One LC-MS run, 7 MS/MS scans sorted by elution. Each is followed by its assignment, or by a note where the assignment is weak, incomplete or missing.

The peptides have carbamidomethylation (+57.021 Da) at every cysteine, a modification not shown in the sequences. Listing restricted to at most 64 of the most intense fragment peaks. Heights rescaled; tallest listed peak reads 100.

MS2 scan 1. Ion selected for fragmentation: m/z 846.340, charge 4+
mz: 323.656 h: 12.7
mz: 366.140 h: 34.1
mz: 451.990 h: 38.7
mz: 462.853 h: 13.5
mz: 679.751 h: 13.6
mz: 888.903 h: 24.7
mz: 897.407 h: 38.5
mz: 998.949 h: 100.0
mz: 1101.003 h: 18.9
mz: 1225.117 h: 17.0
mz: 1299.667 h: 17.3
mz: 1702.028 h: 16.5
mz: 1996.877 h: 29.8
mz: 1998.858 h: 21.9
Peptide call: not identified

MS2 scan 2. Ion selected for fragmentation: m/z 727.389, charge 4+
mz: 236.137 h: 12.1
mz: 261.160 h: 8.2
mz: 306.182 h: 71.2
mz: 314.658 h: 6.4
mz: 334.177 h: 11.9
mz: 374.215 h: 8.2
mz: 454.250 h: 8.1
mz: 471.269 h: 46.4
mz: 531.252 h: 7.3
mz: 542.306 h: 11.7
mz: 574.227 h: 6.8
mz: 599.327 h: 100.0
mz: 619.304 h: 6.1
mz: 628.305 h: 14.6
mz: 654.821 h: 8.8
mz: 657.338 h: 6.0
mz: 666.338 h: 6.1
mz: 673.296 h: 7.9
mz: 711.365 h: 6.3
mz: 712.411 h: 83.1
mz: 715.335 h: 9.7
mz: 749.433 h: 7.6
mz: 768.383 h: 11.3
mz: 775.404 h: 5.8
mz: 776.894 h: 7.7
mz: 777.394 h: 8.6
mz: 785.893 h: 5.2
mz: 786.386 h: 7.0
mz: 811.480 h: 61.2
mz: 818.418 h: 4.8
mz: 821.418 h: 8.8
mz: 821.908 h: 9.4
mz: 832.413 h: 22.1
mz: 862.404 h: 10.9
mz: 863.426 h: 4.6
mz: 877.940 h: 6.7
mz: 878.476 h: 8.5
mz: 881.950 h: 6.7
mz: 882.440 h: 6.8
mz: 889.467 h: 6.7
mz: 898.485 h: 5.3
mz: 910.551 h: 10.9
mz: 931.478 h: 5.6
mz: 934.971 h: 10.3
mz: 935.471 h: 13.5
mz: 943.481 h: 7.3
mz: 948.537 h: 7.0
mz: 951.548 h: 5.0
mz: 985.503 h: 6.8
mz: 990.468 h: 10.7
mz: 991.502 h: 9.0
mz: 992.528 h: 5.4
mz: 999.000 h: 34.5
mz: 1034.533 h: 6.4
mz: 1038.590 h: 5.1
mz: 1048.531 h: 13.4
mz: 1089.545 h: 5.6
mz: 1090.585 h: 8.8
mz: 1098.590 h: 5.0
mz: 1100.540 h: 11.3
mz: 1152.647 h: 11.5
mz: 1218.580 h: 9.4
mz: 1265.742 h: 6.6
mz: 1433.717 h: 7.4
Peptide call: not identified

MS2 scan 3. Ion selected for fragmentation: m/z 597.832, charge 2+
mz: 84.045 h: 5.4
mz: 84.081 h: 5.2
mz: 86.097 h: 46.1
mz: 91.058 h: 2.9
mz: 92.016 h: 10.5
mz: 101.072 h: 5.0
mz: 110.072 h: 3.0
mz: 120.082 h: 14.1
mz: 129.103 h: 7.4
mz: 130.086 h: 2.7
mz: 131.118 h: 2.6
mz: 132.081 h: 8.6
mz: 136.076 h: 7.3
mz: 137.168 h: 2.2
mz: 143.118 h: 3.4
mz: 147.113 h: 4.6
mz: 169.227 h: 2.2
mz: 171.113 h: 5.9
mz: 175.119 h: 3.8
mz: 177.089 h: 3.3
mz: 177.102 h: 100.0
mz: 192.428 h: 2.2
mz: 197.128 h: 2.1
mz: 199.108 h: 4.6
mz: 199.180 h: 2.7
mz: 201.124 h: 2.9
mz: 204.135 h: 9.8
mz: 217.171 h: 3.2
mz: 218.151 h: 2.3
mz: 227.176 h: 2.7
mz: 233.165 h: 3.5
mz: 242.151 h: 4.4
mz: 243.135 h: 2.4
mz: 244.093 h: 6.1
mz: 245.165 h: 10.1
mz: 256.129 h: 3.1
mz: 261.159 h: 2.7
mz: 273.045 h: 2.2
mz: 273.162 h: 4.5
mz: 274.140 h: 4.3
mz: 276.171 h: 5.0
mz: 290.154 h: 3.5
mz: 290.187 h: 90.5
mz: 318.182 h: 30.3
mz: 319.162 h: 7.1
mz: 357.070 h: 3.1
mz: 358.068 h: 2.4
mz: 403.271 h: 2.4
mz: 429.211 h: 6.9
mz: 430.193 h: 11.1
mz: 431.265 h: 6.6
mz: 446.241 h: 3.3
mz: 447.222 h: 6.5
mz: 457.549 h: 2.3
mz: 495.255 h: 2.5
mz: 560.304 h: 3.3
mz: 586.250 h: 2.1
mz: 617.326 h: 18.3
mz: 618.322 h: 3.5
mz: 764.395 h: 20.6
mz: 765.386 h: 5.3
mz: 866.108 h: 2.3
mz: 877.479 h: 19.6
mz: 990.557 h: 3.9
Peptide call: no reliable match

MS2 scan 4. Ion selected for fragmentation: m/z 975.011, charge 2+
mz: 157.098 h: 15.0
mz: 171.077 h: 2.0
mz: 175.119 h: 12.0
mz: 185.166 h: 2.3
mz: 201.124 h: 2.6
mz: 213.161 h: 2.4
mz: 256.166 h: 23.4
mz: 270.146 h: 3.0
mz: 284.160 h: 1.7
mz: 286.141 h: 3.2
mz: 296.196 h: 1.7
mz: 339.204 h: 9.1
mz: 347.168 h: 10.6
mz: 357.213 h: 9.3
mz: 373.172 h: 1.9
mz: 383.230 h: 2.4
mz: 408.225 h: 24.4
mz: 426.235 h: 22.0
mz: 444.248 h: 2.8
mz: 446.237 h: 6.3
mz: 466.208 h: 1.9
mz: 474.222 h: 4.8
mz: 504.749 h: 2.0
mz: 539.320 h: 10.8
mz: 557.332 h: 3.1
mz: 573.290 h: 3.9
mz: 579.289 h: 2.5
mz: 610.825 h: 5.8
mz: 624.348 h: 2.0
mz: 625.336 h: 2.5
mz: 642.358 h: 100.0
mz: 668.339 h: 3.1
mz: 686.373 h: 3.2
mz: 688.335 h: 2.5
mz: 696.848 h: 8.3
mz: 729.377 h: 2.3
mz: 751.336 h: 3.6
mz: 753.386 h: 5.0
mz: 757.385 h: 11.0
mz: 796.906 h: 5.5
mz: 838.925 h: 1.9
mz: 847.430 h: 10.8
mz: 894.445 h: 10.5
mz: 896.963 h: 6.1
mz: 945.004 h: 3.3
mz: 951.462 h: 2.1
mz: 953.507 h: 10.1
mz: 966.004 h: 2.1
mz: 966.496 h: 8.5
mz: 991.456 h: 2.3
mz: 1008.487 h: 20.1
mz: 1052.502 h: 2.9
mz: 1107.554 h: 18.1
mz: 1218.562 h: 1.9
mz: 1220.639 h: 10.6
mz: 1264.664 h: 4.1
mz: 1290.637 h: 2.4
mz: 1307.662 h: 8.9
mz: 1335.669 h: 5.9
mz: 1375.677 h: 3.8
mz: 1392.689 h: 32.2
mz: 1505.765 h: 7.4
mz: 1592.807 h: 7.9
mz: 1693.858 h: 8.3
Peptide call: unknown

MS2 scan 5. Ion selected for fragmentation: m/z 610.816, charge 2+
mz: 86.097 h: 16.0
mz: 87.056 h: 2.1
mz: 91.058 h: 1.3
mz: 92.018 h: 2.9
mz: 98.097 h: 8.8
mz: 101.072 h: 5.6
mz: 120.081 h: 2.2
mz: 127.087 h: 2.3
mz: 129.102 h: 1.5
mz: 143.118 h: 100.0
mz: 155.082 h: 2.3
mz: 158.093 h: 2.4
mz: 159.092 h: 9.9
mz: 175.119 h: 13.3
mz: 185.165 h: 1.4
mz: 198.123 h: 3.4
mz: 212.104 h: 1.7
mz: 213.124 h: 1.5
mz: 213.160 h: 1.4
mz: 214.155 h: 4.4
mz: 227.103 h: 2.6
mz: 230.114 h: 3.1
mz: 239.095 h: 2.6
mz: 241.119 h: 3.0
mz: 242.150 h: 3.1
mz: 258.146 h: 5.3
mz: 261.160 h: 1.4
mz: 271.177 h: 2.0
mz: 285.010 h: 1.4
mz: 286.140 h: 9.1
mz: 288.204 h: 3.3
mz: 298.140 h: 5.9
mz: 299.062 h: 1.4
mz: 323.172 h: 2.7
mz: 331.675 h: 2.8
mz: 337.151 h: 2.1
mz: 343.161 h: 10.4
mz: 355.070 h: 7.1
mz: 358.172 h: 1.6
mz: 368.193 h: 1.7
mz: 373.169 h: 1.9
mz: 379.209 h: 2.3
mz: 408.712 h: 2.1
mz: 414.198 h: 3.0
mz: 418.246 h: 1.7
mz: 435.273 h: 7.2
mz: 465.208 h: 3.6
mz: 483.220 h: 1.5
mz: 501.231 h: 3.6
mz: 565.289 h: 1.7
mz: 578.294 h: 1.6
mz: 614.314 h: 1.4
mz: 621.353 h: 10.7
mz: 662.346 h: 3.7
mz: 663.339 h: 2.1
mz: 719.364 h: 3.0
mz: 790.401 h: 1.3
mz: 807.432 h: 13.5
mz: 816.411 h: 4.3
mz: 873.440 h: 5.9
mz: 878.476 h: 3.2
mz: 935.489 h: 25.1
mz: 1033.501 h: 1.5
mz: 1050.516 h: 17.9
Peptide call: no reliable match

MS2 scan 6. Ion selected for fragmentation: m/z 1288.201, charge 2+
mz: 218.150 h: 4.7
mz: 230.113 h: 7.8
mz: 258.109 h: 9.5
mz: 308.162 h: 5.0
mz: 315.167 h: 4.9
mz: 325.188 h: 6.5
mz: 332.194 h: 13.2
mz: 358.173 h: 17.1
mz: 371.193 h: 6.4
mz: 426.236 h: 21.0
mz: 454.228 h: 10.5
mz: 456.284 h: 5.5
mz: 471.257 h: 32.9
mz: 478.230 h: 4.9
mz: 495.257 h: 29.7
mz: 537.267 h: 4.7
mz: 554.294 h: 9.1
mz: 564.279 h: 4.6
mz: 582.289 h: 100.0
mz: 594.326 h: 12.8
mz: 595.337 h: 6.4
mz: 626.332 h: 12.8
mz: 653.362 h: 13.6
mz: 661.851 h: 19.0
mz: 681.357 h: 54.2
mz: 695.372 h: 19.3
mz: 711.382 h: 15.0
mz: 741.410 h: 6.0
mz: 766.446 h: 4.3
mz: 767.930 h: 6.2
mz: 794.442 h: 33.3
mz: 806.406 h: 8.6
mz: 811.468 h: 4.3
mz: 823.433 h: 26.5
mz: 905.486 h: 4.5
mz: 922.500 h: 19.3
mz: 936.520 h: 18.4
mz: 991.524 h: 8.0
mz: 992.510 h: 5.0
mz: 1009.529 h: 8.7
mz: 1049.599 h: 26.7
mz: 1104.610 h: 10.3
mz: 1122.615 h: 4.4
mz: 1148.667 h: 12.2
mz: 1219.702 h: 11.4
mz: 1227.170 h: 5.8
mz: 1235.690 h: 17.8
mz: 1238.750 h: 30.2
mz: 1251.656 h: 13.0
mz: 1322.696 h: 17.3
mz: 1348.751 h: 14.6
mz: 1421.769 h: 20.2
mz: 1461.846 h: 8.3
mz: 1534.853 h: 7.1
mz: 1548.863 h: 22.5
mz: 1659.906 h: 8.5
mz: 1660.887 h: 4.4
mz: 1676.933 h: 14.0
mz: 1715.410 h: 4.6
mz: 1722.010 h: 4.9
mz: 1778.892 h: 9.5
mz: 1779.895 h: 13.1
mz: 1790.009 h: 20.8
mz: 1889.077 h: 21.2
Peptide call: unassigned

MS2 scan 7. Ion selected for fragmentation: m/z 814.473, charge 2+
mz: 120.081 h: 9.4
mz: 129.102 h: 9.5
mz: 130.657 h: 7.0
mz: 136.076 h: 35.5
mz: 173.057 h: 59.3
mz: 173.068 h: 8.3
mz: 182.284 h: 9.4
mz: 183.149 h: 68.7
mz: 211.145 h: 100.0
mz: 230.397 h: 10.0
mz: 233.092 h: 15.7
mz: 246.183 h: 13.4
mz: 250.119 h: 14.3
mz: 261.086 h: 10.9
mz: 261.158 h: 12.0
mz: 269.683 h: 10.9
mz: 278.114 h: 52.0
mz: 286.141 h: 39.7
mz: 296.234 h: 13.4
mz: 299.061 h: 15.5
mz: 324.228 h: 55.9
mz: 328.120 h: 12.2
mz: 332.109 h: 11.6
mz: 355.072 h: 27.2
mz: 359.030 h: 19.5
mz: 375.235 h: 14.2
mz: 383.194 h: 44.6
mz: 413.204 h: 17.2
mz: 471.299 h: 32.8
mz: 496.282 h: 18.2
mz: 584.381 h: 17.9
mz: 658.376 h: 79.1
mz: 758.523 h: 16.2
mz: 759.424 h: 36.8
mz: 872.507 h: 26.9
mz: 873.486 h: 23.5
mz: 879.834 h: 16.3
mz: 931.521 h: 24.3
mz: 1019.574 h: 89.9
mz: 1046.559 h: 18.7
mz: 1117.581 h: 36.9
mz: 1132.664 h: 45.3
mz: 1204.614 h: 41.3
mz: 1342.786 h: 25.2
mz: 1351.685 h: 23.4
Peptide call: no confident match
Seems to contain ions of: YNFSADTNVELSLR (2+, m/z 814.90): 278.11: b2, 375.24: y3, 931.52: y8, 1117.58: y10, 1204.61: y11, 1351.69: y12

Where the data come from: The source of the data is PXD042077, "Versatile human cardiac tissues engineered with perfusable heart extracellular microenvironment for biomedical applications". Species sampled: Sus scrofa domesticus. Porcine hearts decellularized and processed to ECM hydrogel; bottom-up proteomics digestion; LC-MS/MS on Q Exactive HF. Sample conditions: material: decellularized heart extracellular matrix hydrogel. Enzymatic digestion was performed using trypsin. Note that the data were acquired on Q Exactive HF with HCD fragmentation.